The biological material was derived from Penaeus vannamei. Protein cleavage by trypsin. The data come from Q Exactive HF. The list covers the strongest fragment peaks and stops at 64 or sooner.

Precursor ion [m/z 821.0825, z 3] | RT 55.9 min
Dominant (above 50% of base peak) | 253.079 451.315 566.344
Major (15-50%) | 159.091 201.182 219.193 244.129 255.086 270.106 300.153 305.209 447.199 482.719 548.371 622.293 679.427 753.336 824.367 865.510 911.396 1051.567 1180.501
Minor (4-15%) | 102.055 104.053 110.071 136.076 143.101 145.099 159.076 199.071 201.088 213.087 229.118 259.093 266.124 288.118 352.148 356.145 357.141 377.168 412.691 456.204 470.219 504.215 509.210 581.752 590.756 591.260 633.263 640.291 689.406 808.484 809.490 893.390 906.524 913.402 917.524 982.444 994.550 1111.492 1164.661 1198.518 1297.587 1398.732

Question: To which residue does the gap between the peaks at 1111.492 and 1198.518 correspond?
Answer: The gap comes to 87.026. The residue that fits is serine (S), residue mass 87.032.

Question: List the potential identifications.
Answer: HQDQLMASAESVLGEWLDK[iTRAQ8plex]
Confidence in the match: 0.99

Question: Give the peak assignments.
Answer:
- 451.315: y1
- 566.344: y2
- 679.427: y3
- 865.510: y4
- 994.550: y5
- 1051.567: y6
- 1164.661: y7
- 266.124: b2
- 509.210: b4
- 622.293: b5
- 753.336: b6
- 377.168: b6++
- 824.367: b7
- 412.691: b7++
- 911.396: b8
- 456.204: b8++
- 982.444: b9
- 1111.492: b10
- 1198.518: b11
- 1297.587: b12
- 893.390: b8-H2O
- 447.199: b8-H2O++
- 482.719: b9-H2O++
- 1180.501: b11-H2O
- 590.756: b11-H2O++
- 591.260: b11-NH3++
- 640.291: b12-H2O++
- 159.076: AS internal
- 201.088: AE internal
- 229.118: LD internal
- 270.106: SAE-H2O internal
- 288.118: SAE internal
- 300.153: LGE internal
- 102.055: imm E
- 104.053: imm M
- 110.071: imm H
- 159.091: imm W

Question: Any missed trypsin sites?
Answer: There are none.